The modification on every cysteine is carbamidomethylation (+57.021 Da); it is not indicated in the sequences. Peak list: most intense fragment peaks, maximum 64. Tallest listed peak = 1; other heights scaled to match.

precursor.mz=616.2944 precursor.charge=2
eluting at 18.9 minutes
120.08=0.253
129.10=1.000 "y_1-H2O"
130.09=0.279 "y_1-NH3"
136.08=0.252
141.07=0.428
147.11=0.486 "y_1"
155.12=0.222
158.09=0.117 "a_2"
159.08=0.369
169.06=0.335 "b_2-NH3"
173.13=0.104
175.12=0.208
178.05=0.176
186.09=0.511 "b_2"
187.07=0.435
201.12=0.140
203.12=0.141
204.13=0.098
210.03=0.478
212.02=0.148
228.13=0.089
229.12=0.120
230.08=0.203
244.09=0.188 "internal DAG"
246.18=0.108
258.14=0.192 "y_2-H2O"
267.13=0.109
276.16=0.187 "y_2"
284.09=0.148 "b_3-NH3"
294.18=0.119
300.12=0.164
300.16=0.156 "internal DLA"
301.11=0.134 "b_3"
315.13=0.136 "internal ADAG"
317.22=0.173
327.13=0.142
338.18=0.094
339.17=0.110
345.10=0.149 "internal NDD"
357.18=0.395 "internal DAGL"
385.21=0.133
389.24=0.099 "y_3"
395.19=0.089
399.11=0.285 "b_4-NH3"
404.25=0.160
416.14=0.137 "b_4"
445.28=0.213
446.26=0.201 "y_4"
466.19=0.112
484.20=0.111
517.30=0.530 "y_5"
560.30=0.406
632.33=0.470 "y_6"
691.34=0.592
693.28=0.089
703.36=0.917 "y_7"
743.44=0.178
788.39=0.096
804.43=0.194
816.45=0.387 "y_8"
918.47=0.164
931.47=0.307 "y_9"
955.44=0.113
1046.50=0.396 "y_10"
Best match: ANDDLADAGLEK
Probability: 0.99
Calculated monoisotopic mass: 1230.5728 Da; Error: +1.2 ppm; Cleavages seen: 10 of 11; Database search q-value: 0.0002; Order taken from the database: A1-N2
Likely also present: GEENLMDAQVK (2+, m/z 617.29): b_2 = 187.07, y_2 = 246.18, y_4 = 445.28, y_5 = 560.30, y_6 = 691.34, y_7 = 804.43, y_8 = 918.47

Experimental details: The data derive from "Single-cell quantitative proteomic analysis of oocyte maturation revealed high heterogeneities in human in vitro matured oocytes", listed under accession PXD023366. The specimen is from Homo sapiens. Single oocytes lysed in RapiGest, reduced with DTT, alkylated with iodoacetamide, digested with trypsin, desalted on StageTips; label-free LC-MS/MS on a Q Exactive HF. Proteins were cut into peptides with trypsin. Peptides were fragmented with HCD and the spectra were recorded on Q Exactive HF.